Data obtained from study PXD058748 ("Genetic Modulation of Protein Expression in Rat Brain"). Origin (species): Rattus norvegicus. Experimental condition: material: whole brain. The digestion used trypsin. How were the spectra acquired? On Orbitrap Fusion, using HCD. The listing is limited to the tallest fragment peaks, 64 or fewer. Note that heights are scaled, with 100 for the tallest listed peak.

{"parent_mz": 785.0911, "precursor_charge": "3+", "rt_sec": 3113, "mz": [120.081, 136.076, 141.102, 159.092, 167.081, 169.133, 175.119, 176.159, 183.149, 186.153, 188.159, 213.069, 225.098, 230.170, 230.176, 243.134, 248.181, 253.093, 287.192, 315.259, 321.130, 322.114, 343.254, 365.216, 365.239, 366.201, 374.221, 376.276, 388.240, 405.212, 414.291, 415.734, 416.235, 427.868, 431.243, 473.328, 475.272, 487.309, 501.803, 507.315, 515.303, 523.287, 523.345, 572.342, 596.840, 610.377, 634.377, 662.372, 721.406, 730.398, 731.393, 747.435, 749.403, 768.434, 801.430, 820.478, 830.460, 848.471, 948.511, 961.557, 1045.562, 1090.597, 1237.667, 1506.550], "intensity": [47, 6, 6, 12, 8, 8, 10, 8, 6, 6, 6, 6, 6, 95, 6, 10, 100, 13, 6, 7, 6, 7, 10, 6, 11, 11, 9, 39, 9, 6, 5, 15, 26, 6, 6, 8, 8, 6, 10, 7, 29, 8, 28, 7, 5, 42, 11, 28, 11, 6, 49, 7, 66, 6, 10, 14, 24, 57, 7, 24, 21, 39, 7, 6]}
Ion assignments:
376.276 → y_1+
523.345 → y_2+
610.377 → y_3+
747.435 → y_4+
374.221 → y_4++
431.243 → y_5++
948.511 → y_6+
1045.562 → y_7+
523.287 → y_7++
287.192 → b_1+
416.235 → b_2+
515.303 → b_3+
662.372 → b_4+
749.403 → b_5+
848.471 → b_6+
961.557 → b_7+
1090.597 → b_8+
1237.667 → b_9+
365.216 → y_4-H2O++
731.393 → b_5-H2O+
830.460 → b_6-H2O+
388.240 → a_2+
487.309 → a_3+
634.377 → a_4+
721.406 → a_5+
820.478 → a_6+
225.098 → internal HS
243.134 → internal LE
120.081 → immonium F
230.170 → tag ion
First choice: (tmt)-GEVFSVLEFAPSNHSFK(tmt) - 99%
PTMs: a TMT 6/10/11-plex tag on the N-terminus and a TMT 6/10/11-plex tag on K17 | Chemical formula: C104[13C]8H167N23[15N]2O30 | Mass error: -0.2 ppm | Matched intensity: 67% | Bonds covered: 16 of 16 | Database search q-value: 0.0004 | Protein: (E3-independent) E2 ubiquitin-conjugating enzyme (Ube2o, A0A8I6A0W6) | Location: 926-942 | Taxon: Rattus norvegicus | Neutral mass: 2352.251 Da | Residues the ladder does not order: none